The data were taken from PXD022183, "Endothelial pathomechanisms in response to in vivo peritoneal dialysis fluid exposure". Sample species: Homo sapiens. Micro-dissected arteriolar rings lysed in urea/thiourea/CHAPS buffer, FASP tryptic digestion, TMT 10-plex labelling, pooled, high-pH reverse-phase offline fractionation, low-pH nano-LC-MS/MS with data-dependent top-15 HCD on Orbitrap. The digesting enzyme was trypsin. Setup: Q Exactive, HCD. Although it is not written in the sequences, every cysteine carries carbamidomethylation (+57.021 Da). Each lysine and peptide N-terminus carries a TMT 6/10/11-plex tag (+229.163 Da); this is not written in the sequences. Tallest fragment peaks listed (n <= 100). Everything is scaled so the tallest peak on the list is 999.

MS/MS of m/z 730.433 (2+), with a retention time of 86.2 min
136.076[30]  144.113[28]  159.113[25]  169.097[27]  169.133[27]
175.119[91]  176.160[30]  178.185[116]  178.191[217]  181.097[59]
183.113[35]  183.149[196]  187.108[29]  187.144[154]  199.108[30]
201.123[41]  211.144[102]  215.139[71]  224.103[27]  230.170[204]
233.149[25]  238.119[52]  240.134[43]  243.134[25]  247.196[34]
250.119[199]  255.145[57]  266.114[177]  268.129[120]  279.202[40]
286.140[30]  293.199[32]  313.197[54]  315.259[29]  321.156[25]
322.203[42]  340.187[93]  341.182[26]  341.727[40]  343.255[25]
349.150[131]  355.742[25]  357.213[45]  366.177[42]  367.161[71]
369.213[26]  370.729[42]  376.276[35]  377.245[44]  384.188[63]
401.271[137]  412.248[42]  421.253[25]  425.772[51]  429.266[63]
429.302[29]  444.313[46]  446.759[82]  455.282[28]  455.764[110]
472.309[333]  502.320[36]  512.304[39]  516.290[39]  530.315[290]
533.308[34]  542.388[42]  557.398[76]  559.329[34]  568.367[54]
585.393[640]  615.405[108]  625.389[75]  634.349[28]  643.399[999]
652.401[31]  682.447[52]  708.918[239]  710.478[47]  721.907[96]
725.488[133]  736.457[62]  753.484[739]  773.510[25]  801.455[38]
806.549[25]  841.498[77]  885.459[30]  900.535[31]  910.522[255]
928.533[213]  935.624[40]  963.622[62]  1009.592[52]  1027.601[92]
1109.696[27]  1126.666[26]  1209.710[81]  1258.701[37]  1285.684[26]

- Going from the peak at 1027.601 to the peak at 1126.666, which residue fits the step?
  Gap 99.065: valine (V), residue mass 99.068.

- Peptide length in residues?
  12 amino acid residues.

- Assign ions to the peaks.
  215.139	y2-H2O
230.170	tag ion
233.149	y2
268.129	internal PTS-H2O
286.140	internal PTS
401.271	a2
429.266	b2
502.320	a3
512.304	b3-H2O
530.315	b3
615.405	a4
625.389	b4-H2O
643.399	b4
841.498	b6
900.535	a7
910.522	b7-H2O
928.533	b7
1009.592	b8-H2O
1027.601	b8
1126.666	b9
1209.710	b10-H2O

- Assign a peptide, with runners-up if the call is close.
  {"AQTLPTSVVTIT": 0.99}